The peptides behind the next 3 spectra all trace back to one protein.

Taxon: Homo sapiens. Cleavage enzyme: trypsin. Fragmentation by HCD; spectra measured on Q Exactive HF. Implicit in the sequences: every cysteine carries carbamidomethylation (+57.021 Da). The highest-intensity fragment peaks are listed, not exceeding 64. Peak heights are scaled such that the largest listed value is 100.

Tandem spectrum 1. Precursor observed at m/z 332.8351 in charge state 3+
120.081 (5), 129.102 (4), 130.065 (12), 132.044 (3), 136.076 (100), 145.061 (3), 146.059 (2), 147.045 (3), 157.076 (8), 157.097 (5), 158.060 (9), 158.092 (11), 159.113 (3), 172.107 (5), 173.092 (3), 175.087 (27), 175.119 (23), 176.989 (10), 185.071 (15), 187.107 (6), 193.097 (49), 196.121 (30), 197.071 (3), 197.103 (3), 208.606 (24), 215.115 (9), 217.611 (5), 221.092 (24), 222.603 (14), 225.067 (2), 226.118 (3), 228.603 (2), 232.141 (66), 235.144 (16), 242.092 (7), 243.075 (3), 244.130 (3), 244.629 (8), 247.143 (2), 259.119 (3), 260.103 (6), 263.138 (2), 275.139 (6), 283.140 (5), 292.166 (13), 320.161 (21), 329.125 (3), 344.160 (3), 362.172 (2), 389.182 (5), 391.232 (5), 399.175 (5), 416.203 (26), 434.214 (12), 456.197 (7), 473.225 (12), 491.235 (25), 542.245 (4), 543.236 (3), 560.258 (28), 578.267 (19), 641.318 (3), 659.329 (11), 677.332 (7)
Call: VGYVSGW[Oxidation]GR (90%)
Explained peaks: {"129.102": "a2+", "136.076": "immonium Y", "145.061": "int. SG", "157.097": "b2+", "158.092": "y1-NH3+", "159.113": "int. VS-CO", "175.119": "y1+", "187.107": "int. VS", "193.097": "int. GY-CO", "215.115": "y2-NH3+", "217.611": "y3++", "221.092": "int. GY", "226.118": "int. VSG-H2O", "232.141": "y2+", "235.144": "int. YV-CO", "244.130": "int. VSG", "260.103": "int. GW[Oxidation]", "263.138": "int. YV", "292.166": "a3+", "320.161": "b3+", "416.203": "y3-H2O+", "434.214": "y3+", "473.225": "y4-H2O+", "491.235": "y4+", "560.258": "y5-H2O+", "578.267": "y5+", "659.329": "y6-H2O+", "677.332": "y6+"}

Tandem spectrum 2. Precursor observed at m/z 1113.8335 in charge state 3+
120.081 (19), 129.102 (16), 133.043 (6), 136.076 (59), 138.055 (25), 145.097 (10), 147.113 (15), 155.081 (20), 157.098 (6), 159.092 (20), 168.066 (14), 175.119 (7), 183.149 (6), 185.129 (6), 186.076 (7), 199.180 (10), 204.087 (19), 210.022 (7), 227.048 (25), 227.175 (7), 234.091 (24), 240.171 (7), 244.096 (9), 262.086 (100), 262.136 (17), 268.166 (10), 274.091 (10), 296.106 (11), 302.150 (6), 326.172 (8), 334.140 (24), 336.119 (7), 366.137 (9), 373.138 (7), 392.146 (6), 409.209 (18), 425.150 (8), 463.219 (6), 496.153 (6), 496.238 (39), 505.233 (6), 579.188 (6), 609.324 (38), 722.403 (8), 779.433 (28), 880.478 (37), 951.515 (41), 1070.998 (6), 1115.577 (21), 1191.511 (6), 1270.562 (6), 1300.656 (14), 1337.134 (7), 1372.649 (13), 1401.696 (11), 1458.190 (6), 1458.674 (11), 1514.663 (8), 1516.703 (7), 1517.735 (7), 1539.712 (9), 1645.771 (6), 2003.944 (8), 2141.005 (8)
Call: TCYGDAGSAFAVHDLEEDTWYATGILSFDK (99%)
Explained peaks: {"120.081": "immonium F", "129.102": "y1-H2O+", "133.043": "immonium C(cam)", "136.076": "immonium Y", "147.113": "y1+", "159.092": "immonium W", "199.180": "int. IL-CO", "227.175": "int. IL", "234.091": "a2+", "262.086": "b2+", "262.136": "y2+", "336.119": "int. YGD", "409.209": "y3+", "425.150": "b3+", "463.219": "int. LSFD", "496.153": "int. CYGD", "496.238": "y4+", "579.188": "b5-H2O+", "609.324": "y5+", "722.403": "y6+", "779.433": "y7+", "880.478": "y8+", "951.515": "y9+", "1300.656": "y11+", "1401.696": "y12+", "1458.190": "y27++", "1516.703": "y13+", "1539.712": "y28++", "1645.771": "y14+"}

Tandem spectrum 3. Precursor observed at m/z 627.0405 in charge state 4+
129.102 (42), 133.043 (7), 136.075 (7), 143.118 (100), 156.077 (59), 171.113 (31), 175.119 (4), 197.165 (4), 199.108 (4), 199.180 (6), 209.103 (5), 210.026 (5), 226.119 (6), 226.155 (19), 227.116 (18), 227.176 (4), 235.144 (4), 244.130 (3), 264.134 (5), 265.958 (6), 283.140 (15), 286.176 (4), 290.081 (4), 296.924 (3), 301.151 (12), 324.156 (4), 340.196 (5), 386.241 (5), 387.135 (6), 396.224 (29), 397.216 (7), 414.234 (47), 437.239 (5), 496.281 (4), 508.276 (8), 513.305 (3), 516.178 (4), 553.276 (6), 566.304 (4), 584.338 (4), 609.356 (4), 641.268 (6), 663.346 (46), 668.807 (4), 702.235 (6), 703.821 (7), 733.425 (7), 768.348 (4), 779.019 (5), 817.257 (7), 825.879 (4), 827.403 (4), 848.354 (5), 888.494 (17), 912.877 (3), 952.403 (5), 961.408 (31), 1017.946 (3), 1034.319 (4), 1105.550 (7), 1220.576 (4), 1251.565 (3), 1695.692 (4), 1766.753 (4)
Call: AVGDKLPECEADDGCPKPPEIAH (99%)
Explained peaks: {"133.043": "immonium C(cam)", "143.118": "a2+", "156.077": "y1+", "171.113": "b2+", "209.103": "y2-H2O+", "226.119": "y4-H2O++", "226.155": "int. PK", "227.116": "y2+", "244.130": "int. DK", "290.081": "int. EC", "301.151": "int. GDK", "324.156": "int. PPE", "340.196": "y3+", "387.135": "int. PEC", "396.224": "y7++", "414.234": "int. GDKL", "437.239": "int. PPEI", "508.276": "int. PPEIA", "516.178": "int. PECE", "553.276": "y10++", "566.304": "y5+", "584.338": "b6+", "641.268": "y17+++", "663.346": "y6+", "702.235": "int. PECEAD", "703.821": "y13++", "768.348": "y14++", "779.019": "y21+++", "848.354": "y15++", "888.494": "y8+", "912.877": "y16++", "952.403": "y17-H2O++", "961.408": "y17++", "1017.946": "y18++", "1105.550": "y10+", "1220.576": "y11+", "1695.692": "y15+"}

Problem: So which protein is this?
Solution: Haptoglobin (HP, P00738).

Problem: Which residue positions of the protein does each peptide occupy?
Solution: AVGDKLPECEADDGCPKPPEIAH (78-100), VGYVSGWGR (278-286), TCYGDAGSAFAVHDLEEDTWYATGILSFDK (350-379).

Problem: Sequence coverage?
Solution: Coverage: 62 of 406 residues, 15%.